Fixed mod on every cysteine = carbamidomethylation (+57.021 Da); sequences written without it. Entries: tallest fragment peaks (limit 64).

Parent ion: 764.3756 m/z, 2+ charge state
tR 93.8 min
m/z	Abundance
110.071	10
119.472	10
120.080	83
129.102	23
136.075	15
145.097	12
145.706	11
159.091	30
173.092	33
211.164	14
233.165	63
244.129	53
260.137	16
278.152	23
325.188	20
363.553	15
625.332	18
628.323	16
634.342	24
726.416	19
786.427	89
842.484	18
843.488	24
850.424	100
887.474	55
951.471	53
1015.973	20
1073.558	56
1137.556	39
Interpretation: TAAFWTPLFGM[Oxidation]GGR
Estimated confidence: 0.90
Alternatives: none in contention
Calculated mass: 1526.7340 Da; Bonds covered: 5 of 13; From protein: Transmembrane protein (TGME49_310370, S8EYI6); Location: 531-544; Taxon: Toxoplasma gondii; Measured neutral mass: 1526.737 Da; Order not shown by the fragments: T1-A2, P7-R14
Assigned peaks:
ion	m/z
y8	850.42
y8-64	786.43
Imm-F	120.08
y10-64	1073.56
y9-64	887.47
y9	951.47
b3	244.13
y10	1137.56
b2	173.09
Imm-W	159.09
a2	145.10

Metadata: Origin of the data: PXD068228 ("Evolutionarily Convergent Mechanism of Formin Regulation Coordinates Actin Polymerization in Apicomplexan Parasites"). The origin of the sample is Toxoplasma gondii ME49. Recorded for this sample: strain: ME49; extract: in-gel tryptic digest. Digestion protease: trypsin. The mass spectrometer used for acquisition was Orbitrap Eclipse.